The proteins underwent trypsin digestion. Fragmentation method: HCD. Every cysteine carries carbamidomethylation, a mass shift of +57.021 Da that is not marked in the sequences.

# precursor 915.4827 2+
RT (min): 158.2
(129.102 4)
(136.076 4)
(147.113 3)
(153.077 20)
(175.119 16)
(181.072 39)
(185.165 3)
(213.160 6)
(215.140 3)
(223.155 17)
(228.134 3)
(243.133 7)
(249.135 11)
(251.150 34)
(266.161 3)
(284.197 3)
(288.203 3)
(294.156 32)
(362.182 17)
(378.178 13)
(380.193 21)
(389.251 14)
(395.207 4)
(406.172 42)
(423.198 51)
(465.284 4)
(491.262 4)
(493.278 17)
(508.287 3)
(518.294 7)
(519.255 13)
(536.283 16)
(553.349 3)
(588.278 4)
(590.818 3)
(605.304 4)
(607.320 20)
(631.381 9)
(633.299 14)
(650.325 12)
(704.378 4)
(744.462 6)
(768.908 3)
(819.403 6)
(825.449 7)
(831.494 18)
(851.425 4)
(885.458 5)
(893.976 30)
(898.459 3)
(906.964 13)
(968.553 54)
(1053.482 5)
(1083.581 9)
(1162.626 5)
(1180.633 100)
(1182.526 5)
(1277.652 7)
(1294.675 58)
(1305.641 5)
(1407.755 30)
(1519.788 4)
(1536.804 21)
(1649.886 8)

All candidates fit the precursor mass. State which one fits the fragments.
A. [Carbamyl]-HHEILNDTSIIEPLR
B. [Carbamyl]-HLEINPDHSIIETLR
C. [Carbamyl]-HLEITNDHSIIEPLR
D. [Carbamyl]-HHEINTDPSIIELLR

B. Ion types: b and y; matched: 5 for A, 23 for B, 13 for C and 5 for D.

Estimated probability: 99%
Peak labels: a1 at 153.077; y1 at 175.119; b1 at 181.072; internal TL at 215.140; internal IN at 228.134; internal LE at 243.133; a2 at 266.161; y2 at 288.203; b2 at 294.156; y3 at 389.251; a3 at 395.207; b3 at 423.198; a4 at 508.287; y4 at 518.294; b4 at 536.283; y10^2+ at 590.818; y5 at 631.381; b5-17 at 633.299; b5 at 650.325; y12^2+ at 704.378; y6 at 744.462; y13^2+ at 768.908; y14^2+ at 825.449; y7 at 831.494; prec-17^2+ at 906.964; y8 at 968.553; y9 at 1083.581; y10-18 at 1162.626; y10 at 1180.633; y11-17 at 1277.652; y11 at 1294.675; y12 at 1407.755; y13-17 at 1519.788; y13 at 1536.804; y14 at 1649.886